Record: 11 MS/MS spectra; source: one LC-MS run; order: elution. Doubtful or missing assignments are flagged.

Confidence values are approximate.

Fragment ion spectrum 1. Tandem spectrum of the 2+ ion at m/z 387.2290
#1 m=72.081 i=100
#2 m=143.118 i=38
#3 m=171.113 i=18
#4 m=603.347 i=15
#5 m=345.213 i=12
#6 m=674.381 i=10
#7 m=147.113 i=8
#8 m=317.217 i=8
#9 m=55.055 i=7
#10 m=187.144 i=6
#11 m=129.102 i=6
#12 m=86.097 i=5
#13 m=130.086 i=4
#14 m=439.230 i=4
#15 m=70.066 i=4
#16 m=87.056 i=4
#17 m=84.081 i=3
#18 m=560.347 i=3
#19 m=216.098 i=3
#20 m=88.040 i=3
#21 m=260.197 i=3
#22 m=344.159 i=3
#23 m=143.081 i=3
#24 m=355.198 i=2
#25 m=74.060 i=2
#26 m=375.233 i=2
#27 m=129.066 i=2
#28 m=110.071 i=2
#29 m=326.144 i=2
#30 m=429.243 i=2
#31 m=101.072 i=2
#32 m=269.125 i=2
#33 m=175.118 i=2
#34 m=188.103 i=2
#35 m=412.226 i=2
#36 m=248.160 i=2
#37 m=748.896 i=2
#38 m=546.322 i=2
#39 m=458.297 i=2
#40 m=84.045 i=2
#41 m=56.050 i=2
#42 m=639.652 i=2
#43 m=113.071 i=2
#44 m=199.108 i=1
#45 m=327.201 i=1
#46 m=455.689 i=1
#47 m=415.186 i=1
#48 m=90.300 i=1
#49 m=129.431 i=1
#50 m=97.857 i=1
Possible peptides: no confident match
Precursor neutral mass: 772.443 Da

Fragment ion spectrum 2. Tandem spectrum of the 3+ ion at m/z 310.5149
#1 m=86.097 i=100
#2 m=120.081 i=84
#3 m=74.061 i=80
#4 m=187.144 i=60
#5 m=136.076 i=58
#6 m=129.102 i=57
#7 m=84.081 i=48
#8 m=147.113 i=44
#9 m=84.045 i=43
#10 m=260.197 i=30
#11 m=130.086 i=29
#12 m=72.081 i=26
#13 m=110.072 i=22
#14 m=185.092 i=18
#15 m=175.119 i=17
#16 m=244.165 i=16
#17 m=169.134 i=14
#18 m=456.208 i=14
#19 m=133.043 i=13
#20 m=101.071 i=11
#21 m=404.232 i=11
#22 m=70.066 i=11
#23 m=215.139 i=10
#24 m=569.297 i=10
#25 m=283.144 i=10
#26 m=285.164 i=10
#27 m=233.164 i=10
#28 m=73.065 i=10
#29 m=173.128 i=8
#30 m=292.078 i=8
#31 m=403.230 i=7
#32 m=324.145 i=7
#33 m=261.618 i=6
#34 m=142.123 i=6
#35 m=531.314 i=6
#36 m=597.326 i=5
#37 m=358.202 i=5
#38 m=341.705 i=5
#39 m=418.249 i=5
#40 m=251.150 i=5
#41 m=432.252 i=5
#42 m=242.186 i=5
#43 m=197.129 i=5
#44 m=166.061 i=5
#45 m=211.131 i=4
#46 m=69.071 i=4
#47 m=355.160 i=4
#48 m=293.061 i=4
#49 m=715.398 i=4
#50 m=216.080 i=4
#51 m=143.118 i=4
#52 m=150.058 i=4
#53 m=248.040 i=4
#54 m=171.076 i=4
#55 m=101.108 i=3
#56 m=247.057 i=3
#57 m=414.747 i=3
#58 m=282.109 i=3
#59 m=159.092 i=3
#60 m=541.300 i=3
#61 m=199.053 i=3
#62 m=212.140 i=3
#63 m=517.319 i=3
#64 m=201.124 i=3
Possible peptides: no peptide assigned
Precursor neutral mass: 928.523 Da

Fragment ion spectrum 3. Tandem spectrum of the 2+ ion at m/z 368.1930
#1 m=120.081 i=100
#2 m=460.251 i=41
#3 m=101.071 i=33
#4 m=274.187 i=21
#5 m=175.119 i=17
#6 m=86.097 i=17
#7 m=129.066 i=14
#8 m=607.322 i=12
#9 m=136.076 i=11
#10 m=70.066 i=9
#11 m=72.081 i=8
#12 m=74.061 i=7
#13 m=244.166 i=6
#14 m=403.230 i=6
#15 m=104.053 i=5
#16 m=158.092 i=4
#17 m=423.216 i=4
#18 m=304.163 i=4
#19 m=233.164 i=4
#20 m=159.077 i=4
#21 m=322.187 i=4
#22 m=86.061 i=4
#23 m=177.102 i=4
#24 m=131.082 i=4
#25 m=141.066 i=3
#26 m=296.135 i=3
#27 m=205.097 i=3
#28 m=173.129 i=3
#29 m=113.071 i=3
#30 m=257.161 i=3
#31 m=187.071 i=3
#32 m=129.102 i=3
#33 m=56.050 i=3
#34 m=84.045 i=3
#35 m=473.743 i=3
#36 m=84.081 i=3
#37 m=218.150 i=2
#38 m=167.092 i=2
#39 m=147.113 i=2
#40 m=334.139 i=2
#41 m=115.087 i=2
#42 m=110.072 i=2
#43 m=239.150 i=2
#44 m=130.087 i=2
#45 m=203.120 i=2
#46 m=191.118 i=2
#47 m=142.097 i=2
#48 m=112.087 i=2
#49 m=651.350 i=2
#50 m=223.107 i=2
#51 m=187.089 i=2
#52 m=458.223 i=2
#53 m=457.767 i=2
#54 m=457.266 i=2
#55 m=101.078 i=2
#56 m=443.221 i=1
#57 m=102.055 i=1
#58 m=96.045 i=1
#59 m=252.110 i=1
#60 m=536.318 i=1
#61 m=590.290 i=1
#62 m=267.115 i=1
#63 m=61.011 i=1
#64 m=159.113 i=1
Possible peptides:
- GAFGEVR 0.80
Precursor neutral mass: 734.371 Da
Fragment assignments: 175.12 y1+ | 274.19 y2+ | 403.23 y3+ | 460.25 y4+ | 607.32 y5+ | 304.16 y5++ | 129.07 b2+ | 158.09 y1-NH3+ | 257.16 y2-NH3+ | 443.22 y4-NH3+ | 590.29 y5-NH3+ | 101.07 a2+ | 159.08 internal GE-CO | 177.10 internal FG-CO | 187.07 internal GE | 205.10 internal FG | 334.14 internal FGE | 72.08 imm(V) | 84.05 imm(E-H2O) | 102.06 imm(E) | 112.09 imm(R-NH3) | 120.08 imm(F)

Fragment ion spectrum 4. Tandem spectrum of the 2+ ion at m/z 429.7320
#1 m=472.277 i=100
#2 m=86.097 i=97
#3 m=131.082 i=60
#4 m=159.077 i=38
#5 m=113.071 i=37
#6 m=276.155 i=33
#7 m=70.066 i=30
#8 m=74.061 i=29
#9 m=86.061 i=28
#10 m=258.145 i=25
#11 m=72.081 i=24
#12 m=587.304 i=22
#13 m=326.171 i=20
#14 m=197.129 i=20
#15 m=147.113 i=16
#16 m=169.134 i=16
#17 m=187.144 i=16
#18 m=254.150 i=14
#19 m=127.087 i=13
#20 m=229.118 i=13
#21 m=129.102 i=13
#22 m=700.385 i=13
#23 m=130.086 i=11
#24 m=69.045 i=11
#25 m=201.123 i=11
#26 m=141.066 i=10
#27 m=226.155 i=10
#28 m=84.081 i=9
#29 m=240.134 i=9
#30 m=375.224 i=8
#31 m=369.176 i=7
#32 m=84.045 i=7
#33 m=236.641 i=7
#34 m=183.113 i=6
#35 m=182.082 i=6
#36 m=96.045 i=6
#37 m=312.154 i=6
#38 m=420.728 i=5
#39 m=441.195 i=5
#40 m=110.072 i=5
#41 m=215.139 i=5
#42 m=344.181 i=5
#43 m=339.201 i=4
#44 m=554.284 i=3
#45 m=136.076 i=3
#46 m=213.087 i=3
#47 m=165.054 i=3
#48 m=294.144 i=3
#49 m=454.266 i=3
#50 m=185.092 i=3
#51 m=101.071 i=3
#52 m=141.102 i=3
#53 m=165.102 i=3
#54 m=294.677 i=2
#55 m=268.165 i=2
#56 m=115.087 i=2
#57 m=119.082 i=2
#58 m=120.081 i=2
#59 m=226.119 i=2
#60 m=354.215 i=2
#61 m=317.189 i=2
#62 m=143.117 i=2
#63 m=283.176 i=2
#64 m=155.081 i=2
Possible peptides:
- GTLDPVEK 0.95
Monoisotopic mass: 857.4494 Da
Precursor neutral mass: 857.449 Da
Fragment assignments: 147.11 y1+ | 276.16 y2+ | 375.22 y3+ | 472.28 y4+ | 236.64 y4++ | 587.30 y5+ | 700.39 y6+ | 159.08 b2+ | 129.10 y1-H2O+ | 130.09 y1-NH3+ | 258.15 y2-H2O+ | 454.27 y4-H2O+ | 141.07 b2-H2O+ | 254.15 b3-H2O+ | 369.18 b4-H2O+ | 131.08 a2+ | 420.73 precursor-H2O++ | 169.13 internal PV-CO | 185.09 internal DP-CO | 187.14 internal TL-CO | 197.13 internal PV | 201.12 internal LD-CO | 213.09 internal DP | 215.14 internal TL | 229.12 internal LD | 312.15 internal DPV | 326.17 internal LDP | 441.20 internal DPVE | 70.07 imm(P) | 72.08 imm(V) | 74.06 imm(T) | 84.05 imm(E-H2O) | 84.08 imm(K-NH3) | 86.10 imm(L/I)

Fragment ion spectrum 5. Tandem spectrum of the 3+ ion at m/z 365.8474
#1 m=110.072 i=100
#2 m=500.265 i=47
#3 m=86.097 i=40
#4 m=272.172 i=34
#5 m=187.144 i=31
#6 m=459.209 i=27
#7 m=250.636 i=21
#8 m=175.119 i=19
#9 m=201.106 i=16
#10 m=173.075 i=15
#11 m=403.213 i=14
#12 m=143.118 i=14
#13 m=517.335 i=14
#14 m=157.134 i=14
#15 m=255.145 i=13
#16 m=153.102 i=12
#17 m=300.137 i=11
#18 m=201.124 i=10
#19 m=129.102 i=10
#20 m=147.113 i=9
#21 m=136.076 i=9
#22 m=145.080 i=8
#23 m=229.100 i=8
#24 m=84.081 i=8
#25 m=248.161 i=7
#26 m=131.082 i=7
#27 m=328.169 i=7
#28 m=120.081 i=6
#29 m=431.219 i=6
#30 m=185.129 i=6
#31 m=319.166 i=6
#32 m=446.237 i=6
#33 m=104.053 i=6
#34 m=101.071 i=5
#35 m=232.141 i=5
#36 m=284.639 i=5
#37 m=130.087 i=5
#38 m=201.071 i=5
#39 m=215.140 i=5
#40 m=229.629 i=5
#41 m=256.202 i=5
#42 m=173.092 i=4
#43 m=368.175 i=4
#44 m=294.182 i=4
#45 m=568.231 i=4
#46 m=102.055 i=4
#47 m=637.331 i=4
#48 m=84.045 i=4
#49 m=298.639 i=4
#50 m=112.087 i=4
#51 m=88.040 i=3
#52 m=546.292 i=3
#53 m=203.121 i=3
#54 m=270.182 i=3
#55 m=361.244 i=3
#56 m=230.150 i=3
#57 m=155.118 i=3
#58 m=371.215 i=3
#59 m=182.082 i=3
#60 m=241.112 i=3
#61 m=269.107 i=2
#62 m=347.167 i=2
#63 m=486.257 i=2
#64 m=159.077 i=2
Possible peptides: unidentified
Precursor neutral mass: 1094.520 Da

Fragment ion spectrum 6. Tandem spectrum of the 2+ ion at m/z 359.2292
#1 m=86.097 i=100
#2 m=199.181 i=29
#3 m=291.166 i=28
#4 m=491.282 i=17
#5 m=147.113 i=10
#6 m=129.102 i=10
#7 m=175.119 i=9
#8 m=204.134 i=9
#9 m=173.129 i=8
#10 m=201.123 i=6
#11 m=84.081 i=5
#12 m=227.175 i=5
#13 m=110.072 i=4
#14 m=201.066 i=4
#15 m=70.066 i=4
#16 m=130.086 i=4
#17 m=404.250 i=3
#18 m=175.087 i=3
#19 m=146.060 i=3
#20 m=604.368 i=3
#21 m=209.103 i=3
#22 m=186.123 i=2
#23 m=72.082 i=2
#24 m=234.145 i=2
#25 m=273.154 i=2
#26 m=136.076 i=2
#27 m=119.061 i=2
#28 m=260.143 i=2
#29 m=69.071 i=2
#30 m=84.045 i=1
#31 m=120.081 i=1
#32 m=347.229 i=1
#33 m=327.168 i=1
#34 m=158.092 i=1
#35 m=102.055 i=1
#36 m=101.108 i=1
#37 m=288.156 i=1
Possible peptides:
- LLSISGK 0.25
- ILSLSGK 0.25
- LLSLSGK 0.25
- LISISGK 0.25
Leucine and isoleucine cannot be told apart here.
Precursor neutral mass: 716.444 Da
Fragment assignments (best match): 147.11 y1+ | 204.13 y2+ | 291.17 y3+ | 404.25 y4+ | 491.28 y5+ | 604.37 y6+ | 227.18 b2+ | 129.10 y1-H2O+ | 130.09 y1-NH3+ | 186.12 y2-H2O+ | 273.15 y3-H2O+ | 199.18 a2+ | 173.13 internal LS-CO | 201.12 internal LS | 288.16 internal SIS | 84.08 imm(K-NH3) | 86.10 imm(L/I) | 101.11 imm(K)

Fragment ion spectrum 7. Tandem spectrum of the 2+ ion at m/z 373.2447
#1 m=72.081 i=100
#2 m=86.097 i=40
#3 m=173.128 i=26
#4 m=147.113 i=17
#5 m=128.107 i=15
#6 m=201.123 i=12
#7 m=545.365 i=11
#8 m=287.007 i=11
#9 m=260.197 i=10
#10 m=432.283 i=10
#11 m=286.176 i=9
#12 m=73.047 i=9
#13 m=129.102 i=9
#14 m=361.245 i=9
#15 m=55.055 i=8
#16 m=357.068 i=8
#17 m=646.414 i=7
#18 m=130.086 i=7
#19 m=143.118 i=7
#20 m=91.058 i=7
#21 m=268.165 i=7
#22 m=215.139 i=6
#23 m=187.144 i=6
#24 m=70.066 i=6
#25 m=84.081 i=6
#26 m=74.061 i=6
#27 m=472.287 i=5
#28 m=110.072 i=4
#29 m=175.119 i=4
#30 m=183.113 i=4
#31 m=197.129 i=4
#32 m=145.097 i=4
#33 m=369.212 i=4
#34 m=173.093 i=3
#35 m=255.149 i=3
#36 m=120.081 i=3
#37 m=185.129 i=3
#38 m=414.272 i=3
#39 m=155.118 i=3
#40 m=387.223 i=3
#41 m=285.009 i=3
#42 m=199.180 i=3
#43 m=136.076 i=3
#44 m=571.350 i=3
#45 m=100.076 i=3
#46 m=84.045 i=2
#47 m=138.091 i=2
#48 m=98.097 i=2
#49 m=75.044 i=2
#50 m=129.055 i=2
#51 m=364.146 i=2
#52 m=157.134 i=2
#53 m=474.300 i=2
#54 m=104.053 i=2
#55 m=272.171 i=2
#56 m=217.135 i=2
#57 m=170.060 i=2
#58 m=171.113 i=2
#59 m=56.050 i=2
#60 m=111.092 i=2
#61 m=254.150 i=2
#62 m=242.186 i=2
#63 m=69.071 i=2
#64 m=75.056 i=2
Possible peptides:
- VTLATLK 0.95
Monoisotopic mass: 744.4745 Da
Precursor neutral mass: 744.475 Da
Fragment assignments: 147.11 y1+ | 260.20 y2+ | 361.25 y3+ | 432.28 y4+ | 545.37 y5+ | 646.41 y6+ | 201.12 b2+ | 129.10 y1-H2O+ | 130.09 y1-NH3+ | 242.19 y2-H2O+ | 414.27 y4-H2O+ | 183.11 b2-H2O+ | 173.13 a2+ | 145.10 internal AT-CO | 157.13 internal LA-CO | 173.09 internal AT | 185.13 internal LA | 187.14 internal TL-CO | 197.13 internal TL-H2O | 215.14 internal TL | 268.17 internal TLA-H2O | 286.18 internal TLA | 387.22 internal TLAT | 72.08 imm(V) | 74.06 imm(T) | 84.08 imm(K-NH3) | 86.10 imm(L/I)

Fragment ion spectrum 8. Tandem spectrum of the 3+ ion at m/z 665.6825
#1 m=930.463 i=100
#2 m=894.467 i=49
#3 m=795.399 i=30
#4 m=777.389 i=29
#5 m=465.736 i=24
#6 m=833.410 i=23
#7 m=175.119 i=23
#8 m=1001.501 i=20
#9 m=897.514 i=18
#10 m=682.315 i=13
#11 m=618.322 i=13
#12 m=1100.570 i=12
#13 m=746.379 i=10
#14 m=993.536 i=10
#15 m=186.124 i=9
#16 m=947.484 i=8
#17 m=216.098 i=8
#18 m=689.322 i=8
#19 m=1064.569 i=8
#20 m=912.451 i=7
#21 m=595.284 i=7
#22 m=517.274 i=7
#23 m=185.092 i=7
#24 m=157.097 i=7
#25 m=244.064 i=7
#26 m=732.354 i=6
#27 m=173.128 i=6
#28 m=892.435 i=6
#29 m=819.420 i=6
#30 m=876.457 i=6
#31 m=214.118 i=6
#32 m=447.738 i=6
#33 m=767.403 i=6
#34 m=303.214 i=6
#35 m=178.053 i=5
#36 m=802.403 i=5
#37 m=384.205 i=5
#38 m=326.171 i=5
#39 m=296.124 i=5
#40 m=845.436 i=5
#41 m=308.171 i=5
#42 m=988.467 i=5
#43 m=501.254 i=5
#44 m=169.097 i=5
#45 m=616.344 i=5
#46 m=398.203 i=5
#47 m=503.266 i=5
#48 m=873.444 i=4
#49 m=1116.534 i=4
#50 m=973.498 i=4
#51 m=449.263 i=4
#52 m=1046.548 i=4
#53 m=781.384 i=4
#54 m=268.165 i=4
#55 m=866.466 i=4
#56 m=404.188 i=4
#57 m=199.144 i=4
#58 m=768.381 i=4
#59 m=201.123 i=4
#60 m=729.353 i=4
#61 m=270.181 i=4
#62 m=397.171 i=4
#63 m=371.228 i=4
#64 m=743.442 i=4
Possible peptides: unknown
Precursor neutral mass: 1994.026 Da
Part of the spectrum fits: NVQDAIADAEQR, charge 2, m/z 665.32; its peaks: 175.12 y1+ | 214.12 b2+ | 689.32 y6+ | 802.40 y7+ | 873.44 y8+ | 988.47 y9+ | 1116.53 y10+

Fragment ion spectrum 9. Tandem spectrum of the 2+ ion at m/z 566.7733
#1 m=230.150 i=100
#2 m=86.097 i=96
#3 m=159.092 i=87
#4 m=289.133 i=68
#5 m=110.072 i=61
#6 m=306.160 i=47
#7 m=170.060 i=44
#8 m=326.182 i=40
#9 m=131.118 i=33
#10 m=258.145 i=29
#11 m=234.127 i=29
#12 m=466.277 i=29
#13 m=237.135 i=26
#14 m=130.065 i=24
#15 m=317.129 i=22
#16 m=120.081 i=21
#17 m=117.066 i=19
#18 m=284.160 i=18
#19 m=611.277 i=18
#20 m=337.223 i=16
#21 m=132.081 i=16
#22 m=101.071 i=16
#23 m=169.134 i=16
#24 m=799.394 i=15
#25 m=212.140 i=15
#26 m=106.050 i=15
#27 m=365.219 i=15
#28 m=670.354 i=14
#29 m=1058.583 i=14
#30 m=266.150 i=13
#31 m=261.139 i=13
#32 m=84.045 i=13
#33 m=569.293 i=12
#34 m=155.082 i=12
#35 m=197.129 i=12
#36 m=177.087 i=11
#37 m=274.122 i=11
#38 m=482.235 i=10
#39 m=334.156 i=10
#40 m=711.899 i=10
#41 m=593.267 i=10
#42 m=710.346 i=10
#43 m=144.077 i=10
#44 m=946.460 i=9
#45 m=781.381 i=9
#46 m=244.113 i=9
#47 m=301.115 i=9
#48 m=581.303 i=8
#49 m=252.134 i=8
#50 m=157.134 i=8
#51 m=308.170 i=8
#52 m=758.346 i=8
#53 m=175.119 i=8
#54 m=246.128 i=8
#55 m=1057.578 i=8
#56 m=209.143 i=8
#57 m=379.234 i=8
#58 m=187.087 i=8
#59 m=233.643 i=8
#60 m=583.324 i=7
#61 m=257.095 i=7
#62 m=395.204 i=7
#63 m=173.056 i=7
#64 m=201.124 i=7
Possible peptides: no confident match
Precursor neutral mass: 1131.532 Da

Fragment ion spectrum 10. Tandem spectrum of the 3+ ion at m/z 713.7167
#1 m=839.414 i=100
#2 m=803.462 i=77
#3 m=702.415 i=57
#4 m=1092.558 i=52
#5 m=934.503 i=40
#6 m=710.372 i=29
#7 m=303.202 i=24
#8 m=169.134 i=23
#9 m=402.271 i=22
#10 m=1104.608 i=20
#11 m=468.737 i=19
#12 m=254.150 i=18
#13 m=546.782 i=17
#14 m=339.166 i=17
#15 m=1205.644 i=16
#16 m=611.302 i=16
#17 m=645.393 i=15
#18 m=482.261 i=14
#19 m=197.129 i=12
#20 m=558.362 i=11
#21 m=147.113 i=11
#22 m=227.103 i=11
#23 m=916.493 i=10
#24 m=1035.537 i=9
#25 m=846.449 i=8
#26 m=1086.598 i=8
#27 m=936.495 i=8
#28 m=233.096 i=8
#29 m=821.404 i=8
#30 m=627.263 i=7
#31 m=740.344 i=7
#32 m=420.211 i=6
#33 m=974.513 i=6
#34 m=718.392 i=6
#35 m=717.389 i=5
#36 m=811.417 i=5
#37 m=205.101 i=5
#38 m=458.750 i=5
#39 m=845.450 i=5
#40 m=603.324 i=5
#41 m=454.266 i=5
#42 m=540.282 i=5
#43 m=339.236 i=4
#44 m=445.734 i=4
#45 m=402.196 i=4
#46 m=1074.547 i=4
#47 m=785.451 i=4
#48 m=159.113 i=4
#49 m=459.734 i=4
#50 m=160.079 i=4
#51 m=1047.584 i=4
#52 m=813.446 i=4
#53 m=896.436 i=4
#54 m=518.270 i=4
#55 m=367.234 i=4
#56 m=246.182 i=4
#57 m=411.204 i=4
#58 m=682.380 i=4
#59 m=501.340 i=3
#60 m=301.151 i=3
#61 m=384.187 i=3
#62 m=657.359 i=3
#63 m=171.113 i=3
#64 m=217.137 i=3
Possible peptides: no confident match
Precursor neutral mass: 2138.128 Da

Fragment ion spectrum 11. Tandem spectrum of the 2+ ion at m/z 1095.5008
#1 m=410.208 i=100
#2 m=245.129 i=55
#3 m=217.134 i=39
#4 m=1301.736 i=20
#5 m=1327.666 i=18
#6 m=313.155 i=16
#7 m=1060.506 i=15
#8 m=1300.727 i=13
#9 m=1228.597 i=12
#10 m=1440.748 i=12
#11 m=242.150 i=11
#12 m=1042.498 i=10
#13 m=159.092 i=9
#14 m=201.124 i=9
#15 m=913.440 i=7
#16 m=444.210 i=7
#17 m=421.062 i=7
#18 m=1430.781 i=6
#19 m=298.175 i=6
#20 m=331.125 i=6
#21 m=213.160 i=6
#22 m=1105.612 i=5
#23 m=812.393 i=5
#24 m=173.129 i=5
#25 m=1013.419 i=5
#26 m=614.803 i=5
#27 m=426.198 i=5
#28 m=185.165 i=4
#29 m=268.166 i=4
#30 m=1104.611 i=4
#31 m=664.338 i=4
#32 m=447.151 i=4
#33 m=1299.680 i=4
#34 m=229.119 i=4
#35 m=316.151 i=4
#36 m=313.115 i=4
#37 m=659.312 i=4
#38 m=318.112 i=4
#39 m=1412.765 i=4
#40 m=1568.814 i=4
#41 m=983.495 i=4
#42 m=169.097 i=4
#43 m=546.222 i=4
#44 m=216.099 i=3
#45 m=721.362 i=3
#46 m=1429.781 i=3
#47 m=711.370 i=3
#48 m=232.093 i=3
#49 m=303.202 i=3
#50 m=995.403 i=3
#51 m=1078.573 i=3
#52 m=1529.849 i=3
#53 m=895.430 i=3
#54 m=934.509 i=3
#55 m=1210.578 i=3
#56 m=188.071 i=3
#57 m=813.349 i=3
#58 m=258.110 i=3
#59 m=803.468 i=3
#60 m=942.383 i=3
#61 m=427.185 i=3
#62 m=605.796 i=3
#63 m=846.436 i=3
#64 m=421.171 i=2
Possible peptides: none found
Precursor neutral mass: 2188.987 Da
Part of the spectrum fits: VIMGEEVEPVGLMTGSGVVGVK, charge 2, m/z 1094.08; its peaks: 213.16 b2+ | 303.20 y3+ | 934.51 y10+ | 1104.61 y12+ | 1300.73 y14+ | 1429.78 y15+

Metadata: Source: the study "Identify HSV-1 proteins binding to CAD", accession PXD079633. The origin of the sample is Homo sapiens. The study asks which herpes simplex virus 1 proteins bind the host enzyme CAD, which HSV-1 activates to drive pyrimidine synthesis and RelA deamidation. HEK293T cells expressing Flag-tagged CAD were infected with HSV-1, and CAD complexes were pulled down with anti-Flag beads (IgG beads as control) for LC-MS/MS identification of interacting proteins. Conditions of this sample: strain: HEK293T; material: cell lysate; genotype: overexpression of Flag-tagged CAD; treatment: HSV-1 infection. Digestion: trypsin. The instrument was Q Exactive, and the fragmentation method was HCD.